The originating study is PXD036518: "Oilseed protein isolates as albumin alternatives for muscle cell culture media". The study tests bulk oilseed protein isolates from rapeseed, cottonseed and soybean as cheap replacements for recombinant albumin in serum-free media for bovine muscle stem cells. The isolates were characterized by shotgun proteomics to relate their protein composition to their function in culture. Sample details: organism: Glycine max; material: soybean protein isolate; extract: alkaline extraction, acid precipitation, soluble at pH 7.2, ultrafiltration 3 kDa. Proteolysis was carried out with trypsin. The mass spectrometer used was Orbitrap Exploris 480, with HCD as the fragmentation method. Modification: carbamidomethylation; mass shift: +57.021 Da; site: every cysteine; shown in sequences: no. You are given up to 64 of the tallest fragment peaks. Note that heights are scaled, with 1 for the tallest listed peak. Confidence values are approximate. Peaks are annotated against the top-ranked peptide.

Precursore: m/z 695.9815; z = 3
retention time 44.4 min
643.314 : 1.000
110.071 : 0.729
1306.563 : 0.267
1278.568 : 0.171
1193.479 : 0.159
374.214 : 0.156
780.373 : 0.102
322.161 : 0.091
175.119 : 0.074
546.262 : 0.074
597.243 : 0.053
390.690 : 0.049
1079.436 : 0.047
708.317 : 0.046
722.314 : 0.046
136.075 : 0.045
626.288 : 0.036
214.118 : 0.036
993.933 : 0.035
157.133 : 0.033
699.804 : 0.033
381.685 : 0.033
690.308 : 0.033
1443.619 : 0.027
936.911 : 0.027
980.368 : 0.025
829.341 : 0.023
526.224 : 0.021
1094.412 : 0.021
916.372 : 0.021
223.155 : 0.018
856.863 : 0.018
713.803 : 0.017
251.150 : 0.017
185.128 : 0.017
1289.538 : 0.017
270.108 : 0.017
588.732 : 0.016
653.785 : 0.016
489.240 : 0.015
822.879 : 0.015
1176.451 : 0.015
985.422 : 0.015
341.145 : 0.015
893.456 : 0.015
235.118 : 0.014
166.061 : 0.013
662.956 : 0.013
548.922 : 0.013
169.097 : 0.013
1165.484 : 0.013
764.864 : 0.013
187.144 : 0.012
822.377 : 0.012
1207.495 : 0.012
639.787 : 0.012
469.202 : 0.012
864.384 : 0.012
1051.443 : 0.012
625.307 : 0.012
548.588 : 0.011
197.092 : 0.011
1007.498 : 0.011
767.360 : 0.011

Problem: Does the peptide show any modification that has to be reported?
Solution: No reportable modification.

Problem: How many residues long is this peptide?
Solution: Number of residues: 18.

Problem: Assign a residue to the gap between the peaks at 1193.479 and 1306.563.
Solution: The difference is 113.084, which corresponds to leucine or isoleucine (L/I), residue mass 113.084.

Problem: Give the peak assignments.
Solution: y1 +R at 175.119, y3 +AQ at 374.214, y4 +D at 489.240, y5 +G at 546.262, y6 +P at 643.314, y6++ at 322.161, y7 +H at 780.373, y7++ at 390.690, y8 +L at 893.456, y9 +N at 1007.498, y13++ at 764.864, y14++ +D at 822.377, y16++ +ND at 936.911, y17++ +N at 993.933, y17+++ at 662.956, b2 +VN at 214.118, b7 at 829.341, b8 +S at 916.372, b9 +Y at 1079.436, b10 +N at 1193.479, b10++ at 597.243, b11 +L at 1306.563, b11++ at 653.785, b12 +H at 1443.619, b12++ at 722.314, b15++ +PGD at 856.863, y6-H2O at 625.307, y6-NH3 at 626.288, y7-H2O++ at 381.685, y17-NH3++ at 985.422, b2-NH3 at 197.092, b10-NH3 at 1176.451, b10-NH3++ at 588.732, b11-NH3 at 1289.538, b12-NH3++ at 713.803, a9 at 1051.443, a10 at 1165.484, a11 at 1278.568, prec-NH3+++ at 690.308, int. LH-CO at 223.155, int. HP at 235.118, int. LH at 251.150, int. PGD at 270.108, int. PGDA at 341.145, int. PGDAQ at 469.202, H immonium at 110.071, Y immonium at 136.075, y14++ M+1 at 822.879

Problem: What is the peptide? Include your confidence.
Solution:
- VNNDDRDSYNLHPGDAQR: 0.99